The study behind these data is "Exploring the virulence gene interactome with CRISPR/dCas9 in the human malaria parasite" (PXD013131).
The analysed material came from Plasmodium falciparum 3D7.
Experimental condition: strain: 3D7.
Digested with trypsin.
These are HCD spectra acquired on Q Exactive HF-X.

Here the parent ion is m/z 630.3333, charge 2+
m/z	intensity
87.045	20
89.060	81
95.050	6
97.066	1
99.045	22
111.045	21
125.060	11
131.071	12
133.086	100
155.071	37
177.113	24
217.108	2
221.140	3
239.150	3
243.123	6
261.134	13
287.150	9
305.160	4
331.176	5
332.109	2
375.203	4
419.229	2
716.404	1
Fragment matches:
y(6): 716.404
b(3) +SED: 332.109
Best hit: SEDVLPLDMLK - about even